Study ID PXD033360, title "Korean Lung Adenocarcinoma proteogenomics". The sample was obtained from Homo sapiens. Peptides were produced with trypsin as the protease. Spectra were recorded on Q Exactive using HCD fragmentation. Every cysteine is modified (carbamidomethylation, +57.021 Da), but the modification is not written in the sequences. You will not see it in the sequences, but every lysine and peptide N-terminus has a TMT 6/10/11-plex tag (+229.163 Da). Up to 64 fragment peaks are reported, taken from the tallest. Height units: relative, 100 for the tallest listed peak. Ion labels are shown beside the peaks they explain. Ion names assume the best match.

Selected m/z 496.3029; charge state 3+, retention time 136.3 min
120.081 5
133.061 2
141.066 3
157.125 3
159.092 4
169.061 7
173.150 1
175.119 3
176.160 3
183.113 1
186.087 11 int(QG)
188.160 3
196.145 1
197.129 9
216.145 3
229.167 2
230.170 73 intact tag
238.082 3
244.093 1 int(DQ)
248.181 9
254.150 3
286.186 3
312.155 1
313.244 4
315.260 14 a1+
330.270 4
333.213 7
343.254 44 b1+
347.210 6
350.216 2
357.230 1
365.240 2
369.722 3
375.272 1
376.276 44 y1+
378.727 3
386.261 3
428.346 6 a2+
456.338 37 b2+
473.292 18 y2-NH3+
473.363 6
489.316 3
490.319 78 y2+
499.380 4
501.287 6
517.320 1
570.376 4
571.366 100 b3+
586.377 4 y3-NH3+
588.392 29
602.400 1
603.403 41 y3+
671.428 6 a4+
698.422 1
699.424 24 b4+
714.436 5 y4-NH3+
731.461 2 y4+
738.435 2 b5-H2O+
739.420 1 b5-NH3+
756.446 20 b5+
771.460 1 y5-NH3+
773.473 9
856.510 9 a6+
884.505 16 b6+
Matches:
1) LLDQGQLNK (prob. 0.99)
Mods: only the fixed ones
Chemical formula: C60[13C]8H117N15[15N]2O19
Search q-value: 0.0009
Residues the ladder does not order: none